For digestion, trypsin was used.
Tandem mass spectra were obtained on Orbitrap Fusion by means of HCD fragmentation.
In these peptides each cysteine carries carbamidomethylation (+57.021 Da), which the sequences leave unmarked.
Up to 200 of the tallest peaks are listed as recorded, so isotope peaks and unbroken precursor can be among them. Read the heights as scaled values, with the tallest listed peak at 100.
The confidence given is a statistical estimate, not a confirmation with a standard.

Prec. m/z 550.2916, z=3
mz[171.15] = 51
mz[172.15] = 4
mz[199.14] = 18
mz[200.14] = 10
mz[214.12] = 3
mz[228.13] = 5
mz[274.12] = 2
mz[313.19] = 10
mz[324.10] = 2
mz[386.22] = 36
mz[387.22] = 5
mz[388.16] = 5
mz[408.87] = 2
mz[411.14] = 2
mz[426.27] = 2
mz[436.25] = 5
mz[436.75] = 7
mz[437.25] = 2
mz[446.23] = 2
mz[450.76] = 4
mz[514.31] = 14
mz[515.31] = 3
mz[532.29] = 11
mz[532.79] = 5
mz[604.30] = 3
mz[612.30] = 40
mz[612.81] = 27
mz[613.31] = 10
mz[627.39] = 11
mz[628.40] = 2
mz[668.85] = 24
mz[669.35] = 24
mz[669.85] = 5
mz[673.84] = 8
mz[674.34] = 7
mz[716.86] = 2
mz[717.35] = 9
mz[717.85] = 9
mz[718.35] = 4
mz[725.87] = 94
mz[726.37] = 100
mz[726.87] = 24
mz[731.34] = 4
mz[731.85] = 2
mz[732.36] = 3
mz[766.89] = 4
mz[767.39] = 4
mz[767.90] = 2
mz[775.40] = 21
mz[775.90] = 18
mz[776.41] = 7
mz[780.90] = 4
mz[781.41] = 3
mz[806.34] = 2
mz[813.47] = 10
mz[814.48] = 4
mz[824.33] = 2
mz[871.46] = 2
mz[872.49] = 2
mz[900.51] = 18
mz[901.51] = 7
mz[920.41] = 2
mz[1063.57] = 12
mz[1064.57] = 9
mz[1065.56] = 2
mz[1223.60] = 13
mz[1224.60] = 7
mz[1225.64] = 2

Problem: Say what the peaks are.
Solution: 726.37 is y12(2+) M+1 | 725.87 is y12(2+) | 171.15 is a2 | 612.30 is y10(2+) | 386.22 is y4 | 612.81 is y10(2+) M+1 | 669.35 is y11(2+) M+1 | 668.85 is y11(2+) | 726.87 is y12(2+) M+2 | 775.40 is y13(2+) | 775.90 is y13(2+) M+1 | 199.14 is b2 | 900.51 is y8 | 514.31 is y5 | 1223.60 is y10 | 1063.57 is y9 | 532.29 is y9(2+) | 627.39 is y6 | 200.14 is internal NL-CO | 613.31 is y10(2+) M+2 | 313.19 is b3 | 813.47 is y7 | 717.35 is y12-NH3(2+) | 1064.57 is y9 M+1 | 717.85 is y12-NH3(2+) M+1 | 1224.60 is y10 M+1 | 901.51 is y8 M+1 | 776.41 is y13(2+) M+2 | 532.79 is y9(2+) M+1 | 228.13 is internal NL | 387.22 is y4 M+1 | 388.16 is internal NLC | 669.85 is y11(2+) M+2 | 450.76 is y8(2+) | 767.39 is y13-NH3(2+) M+1 | 766.89 is y13-NH3(2+) | 172.15 is a2 M+1 | 814.48 is y7 M+1 | 214.12 is internal VN | 515.31 is y5 M+1 | 716.86 is y12-H2O(2+) | 767.90 is y13-NH3(2+) M+2 | 411.14 is internal CYS | 324.10 is internal CY | 426.27 is b4 | 274.12 is internal LC

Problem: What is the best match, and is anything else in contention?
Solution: VVNLCYSWLKPGGR
Posterior probability: 99%
Close rivals: none close

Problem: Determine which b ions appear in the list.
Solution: b2, b3 and b4.

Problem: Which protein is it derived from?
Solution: Putative methyltransferase YcgJ (ycgJ, A0A0D8FXX4), residues 133 to 146.

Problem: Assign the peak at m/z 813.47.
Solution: The signal at m/z 813.47 corresponds to y7, namely the last 7 residues (WLKPGGR), charge 1+.

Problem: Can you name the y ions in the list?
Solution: y4, y5, y6, y7, y8, y9, y10, y11, y12 and y13.